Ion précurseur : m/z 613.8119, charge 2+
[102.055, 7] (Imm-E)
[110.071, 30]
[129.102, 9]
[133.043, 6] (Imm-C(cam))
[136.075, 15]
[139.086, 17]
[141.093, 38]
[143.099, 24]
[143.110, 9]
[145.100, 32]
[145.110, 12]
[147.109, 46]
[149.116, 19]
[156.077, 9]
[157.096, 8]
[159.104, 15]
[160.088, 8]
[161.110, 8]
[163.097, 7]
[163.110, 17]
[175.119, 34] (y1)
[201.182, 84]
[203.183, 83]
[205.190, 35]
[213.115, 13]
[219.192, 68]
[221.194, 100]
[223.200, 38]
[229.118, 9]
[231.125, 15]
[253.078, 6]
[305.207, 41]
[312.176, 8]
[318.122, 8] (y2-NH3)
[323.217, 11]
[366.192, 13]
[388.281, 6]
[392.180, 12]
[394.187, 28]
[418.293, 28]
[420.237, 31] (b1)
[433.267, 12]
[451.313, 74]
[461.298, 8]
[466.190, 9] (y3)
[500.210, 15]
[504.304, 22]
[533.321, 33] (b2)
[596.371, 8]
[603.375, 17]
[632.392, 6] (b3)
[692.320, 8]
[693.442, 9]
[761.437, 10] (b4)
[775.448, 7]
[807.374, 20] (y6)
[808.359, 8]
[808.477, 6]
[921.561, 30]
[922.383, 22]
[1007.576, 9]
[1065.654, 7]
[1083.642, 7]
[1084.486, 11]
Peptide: [iTRAQ8plex]-DLVEMC[Carbamidomethyl]R
How sure: highly likely, 90%
Chemical formula: C43[13C]7H87N14[15N]O16S2; Theoretical neutral mass: 1225.6102 Da; Share of listed intensity explained: 12%; Bonds covered: 5 of 6; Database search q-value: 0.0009; Source protein: Vacuolar protein sorting-associated protein 35 (C7M84_002140, A0A423TRP3); Protein's organism: Penaeus vannamei; Neutral mass: 1225.609 Da; Order taken from the database: M5-C6

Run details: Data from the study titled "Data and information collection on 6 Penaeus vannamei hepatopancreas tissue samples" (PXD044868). The origin of the sample is Penaeus vannamei. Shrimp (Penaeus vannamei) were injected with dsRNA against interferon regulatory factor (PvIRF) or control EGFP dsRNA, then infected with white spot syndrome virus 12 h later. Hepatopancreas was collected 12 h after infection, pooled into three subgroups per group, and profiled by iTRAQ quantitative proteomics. Sample conditions: material: hepatopancreas; treatment: white spot syndrome virus infection; time: 12 h post infection. The digestion used trypsin. Run on Q Exactive HF.